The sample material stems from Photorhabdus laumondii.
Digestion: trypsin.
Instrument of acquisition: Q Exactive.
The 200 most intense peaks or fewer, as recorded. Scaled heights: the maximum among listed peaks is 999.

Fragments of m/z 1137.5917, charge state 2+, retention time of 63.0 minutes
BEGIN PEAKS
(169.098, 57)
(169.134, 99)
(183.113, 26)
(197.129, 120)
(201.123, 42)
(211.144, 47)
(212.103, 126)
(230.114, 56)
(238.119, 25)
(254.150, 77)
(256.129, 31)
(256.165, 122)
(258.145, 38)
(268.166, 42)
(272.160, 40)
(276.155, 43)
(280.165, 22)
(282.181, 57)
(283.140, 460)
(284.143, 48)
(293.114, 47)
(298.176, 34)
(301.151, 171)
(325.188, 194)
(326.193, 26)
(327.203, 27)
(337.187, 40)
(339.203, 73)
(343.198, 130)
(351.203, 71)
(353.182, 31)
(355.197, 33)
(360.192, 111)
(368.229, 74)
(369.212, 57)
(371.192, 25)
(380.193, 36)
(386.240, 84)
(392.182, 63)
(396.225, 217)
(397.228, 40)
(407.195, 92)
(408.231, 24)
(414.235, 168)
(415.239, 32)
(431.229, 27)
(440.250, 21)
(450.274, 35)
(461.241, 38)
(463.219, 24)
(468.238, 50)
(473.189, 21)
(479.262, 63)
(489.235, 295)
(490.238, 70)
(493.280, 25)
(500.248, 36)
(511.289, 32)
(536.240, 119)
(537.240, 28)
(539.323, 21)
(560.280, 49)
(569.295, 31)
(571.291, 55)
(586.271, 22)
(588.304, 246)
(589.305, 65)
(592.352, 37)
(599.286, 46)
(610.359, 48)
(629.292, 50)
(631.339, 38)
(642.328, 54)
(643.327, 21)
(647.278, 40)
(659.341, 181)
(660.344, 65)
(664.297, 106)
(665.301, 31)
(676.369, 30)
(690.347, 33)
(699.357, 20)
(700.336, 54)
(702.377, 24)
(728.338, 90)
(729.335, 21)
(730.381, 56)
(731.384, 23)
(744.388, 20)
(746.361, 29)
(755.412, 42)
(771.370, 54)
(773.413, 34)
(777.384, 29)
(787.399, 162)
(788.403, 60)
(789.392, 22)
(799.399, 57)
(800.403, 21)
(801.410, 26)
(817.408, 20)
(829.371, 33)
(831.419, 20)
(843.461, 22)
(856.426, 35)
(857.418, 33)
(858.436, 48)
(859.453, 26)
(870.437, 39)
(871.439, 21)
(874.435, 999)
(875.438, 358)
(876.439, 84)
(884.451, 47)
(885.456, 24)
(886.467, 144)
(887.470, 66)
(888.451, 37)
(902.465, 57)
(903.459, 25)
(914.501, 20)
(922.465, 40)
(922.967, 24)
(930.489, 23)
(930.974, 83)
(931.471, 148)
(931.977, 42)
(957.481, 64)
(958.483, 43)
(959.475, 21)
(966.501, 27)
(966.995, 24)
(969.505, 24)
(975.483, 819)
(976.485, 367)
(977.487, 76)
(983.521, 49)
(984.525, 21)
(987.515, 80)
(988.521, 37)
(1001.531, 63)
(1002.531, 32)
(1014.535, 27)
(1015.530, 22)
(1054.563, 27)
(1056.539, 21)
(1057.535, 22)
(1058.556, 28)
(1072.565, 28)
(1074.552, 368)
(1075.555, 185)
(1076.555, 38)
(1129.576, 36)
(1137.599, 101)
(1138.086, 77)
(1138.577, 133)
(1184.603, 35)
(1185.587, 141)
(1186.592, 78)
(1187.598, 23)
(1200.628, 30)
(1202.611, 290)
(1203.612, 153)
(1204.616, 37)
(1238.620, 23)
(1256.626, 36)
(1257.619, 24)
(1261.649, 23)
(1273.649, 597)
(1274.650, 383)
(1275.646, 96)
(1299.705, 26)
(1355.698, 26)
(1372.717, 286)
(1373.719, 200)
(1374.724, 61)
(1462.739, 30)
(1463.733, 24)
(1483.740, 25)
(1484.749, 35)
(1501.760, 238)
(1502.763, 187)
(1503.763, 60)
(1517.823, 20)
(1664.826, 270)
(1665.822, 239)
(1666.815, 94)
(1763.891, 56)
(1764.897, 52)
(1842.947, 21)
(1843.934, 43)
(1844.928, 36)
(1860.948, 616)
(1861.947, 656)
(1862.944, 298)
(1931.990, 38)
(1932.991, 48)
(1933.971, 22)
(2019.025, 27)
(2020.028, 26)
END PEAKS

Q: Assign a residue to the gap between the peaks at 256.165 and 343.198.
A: Observed difference: 87.033. Matching residue: serine (S). Residue mass: 87.032.

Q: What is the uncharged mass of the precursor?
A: A neutral mass of 2273.169 Da follows from (m/z − 1.00728) × 2.

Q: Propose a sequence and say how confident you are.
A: AALSAPVYEVAQVTPLQEMEK (near certain, 99%)

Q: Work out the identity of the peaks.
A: 169.098 AP internal, 169.134 PV-CO internal, 183.113 LS-H2O internal, 197.129 PV internal, 201.123 LS internal, 211.144 PL internal, 238.119 SAP-H2O internal, 254.150 ALS-H2O internal, 256.129 SAP internal, 256.165 b3, 258.145 y2-H2O, 268.166 APV internal, 272.160 ALS internal, 276.155 y2, 280.165 VTP-H2O internal, 293.114 YE internal, 298.176 VTP internal, 325.188 b4-H2O, 326.193 b4-H2O isotope, 339.203 PLQ internal, 343.198 b4, 353.182 LQE-H2O internal, 355.197 SAPV internal, 360.192 PVY internal, 369.212 LSAP internal, 371.192 LQE internal, 386.240 a5, 392.182 VYE internal, 396.225 b5-H2O, 397.228 b5-H2O isotope, 407.195 y3, 414.235 b5, 415.239 b5 isotope, 431.229 APVY internal, 440.250 TPLQ internal, 463.219 YEVA internal, 489.235 PVYE internal, 490.238 PVYE internal isotope, 493.280 b6-H2O, 511.289 b6, 536.240 y4, 537.240 y4 isotope, 588.304 PVYEV internal, 589.305 PVYEV internal isotope, 592.352 b7-H2O, 599.286 PLQEM internal, 610.359 b7, 659.341 PVYEVA internal, 660.344 PVYEVA internal isotope, 664.297 y5, 665.301 y5 isotope, 728.338 PLQEME internal, 729.335 PLQEME internal isotope, 755.412 b8-H2O, 777.384 y6, 856.426 y7-H2O, 857.418 y7-H2O isotope, 874.435 y7, 875.438 y7 isotope, 876.439 y7 2nd isotope, 884.451 b9-H2O, 885.456 b9-H2O isotope, 902.465 b9, 903.459 b9 isotope, 922.465 y16-NH3++, 922.967 y16-NH3++ isotope, 930.974 y16++, 931.471 y16++ isotope, 931.977 y16++ 2nd isotope, 957.481 y8-H2O, 958.483 y8-H2O isotope, 959.475 y8-H2O 2nd isotope, 966.501 y17++, 966.995 y17++ isotope, 975.483 y8, 976.485 y8 isotope, 977.487 y8 2nd isotope, 983.521 b10-H2O, 984.525 b10-H2O isotope, 1001.531 b10, 1002.531 b10 isotope, 1054.563 b11-H2O, 1056.539 y9-H2O, 1057.535 y9-H2O isotope, 1058.556 y9-H2O 2nd isotope, 1072.565 b11, 1074.552 y9, 1075.555 y9 isotope, 1076.555 y9 2nd isotope, 1137.599 parent++, 1138.086 parent++ isotope, 1138.577 parent++ 2nd isotope, 1184.603 y10-H2O, 1185.587 y10-NH3, 1186.592 y10-NH3 isotope, 1187.598 y10-NH3 2nd isotope, 1200.628 b12, 1202.611 y10, 1203.612 y10 isotope, 1204.616 y10 2nd isotope, 1256.626 y11-NH3, 1257.619 y11-NH3 isotope, 1273.649 y11, 1274.650 y11 isotope, 1275.646 y11 2nd isotope, 1299.705 b13, 1355.698 y12-NH3, 1372.717 y12, 1373.719 y12 isotope, 1374.724 y12 2nd isotope, 1483.740 y13-H2O, 1484.749 y13-H2O isotope, 1501.760 y13, 1502.763 y13 isotope, 1503.763 y13 2nd isotope, 1664.826 y14, 1665.822 y14 isotope, 1666.815 y14 2nd isotope, 1763.891 y15, 1764.897 y15 isotope, 1842.947 y16-H2O, 1843.934 y16-NH3, 1844.928 y16-NH3 isotope, 1860.948 y16, 1861.947 y16 isotope, 1862.944 y16 2nd isotope, 1931.990 y17, 1932.991 y17 isotope, 1933.971 y17 2nd isotope, 2019.025 y18, 2020.028 y18 isotope

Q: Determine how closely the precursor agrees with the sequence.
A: The error is +3.3 ppm relative to the theoretical m/z of 1137.5879.

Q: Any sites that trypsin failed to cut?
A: None present.

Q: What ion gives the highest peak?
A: What appears at m/z 874.435 is y7, namely the last 7 residues (PLQEMEK), charge 1+.

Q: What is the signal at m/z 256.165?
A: For m/z 256.165, the assignment is b3: the first 3 residues (AAL), charge 1+.